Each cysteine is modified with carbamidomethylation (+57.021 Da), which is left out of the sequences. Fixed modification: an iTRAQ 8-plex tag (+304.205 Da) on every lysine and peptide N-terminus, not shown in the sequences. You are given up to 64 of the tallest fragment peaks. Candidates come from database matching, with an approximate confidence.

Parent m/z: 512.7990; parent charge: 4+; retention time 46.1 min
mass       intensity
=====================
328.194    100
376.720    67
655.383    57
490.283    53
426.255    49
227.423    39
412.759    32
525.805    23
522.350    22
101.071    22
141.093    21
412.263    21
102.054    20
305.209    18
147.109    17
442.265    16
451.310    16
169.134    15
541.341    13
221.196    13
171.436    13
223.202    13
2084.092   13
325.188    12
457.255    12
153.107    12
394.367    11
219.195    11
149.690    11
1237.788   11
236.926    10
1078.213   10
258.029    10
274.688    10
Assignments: 522.350 (y2), 442.265 (b1), 541.341 (b2), 655.383 (b3), 328.194 (b3²⁺), 376.720 (b4²⁺), 426.255 (b5²⁺), 490.283 (b6²⁺), 525.805 (b7²⁺), 325.188 (PVQ internal), 101.071 (imm(Q)), 102.054 (imm(E)), 305.209 (tag ion)
Possible sequences:
1. HVNPVQALSEFKA - 99%
PTMs: only the fixed ones | Precursor mass error: -0.3 ppm | Matched intensity: 60% | Bond coverage: 8 of 12 | Measured neutral mass: 2047.167 Da | Order not shown by the fragments: L8-F11, K12-A13

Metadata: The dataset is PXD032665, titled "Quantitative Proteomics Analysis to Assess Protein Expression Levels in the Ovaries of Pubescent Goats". The sample material stems from Capra hircus. Experimental condition: strain: Anhui white goat; material: ovary; itraq mix: prepubertal and pubertal ovaries. Proteins were cut into peptides with trypsin. Data were collected on Q Exactive HF.